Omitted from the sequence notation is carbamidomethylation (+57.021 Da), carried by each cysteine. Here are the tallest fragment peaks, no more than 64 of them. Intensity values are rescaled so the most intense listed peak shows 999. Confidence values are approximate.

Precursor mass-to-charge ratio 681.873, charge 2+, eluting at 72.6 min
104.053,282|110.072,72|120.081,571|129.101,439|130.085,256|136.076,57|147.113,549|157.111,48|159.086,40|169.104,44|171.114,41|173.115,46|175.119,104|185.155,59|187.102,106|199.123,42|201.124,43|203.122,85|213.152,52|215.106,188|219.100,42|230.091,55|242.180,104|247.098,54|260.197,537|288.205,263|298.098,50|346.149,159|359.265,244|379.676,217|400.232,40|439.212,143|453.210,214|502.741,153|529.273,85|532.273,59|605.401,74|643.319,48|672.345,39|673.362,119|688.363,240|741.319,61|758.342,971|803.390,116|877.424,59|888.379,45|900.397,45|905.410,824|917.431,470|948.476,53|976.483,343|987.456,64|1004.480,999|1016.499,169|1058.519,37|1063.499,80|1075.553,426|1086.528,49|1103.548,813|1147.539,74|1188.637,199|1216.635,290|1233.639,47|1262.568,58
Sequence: RTAAENDFVVLK, 99%
Modifications: none
Chemical formula: C60H99N17O19
Monoisotopic mass: 1361.7303 Da
Share of listed intensity explained: 70%
Bonds covered: 8 of 11
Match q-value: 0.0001
Source protein: Keratin, type II cytoskeletal 4 (KRT4, P19013)
Residues: 234-245
Taxon: Homo sapiens
Peak annotations: 120.081 immonium F | 129.101 y1-18 | 130.085 y1-17 | 147.113 y1 | 260.197 y2 | 359.265 y3 | 379.676 b7(2+) | 400.232 b4 | 453.210 b8(2+) | 502.741 b9(2+) | 529.273 b5 | 605.401 y5 | 643.319 b6 | 673.362 precursor-17(2+) | 741.319 b7-17 | 758.342 b7 | 888.379 b8-17 | 905.410 b8 | 976.483 a9 | 987.456 b9-17 | 1004.480 b9 | 1075.553 a10 | 1086.528 b10-17 | 1103.548 b10 | 1188.637 y11-18 | 1216.635 b11

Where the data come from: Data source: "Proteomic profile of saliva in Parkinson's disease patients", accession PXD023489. The material is from Homo sapiens. The protease here was trypsin. The instrument was Q Exactive.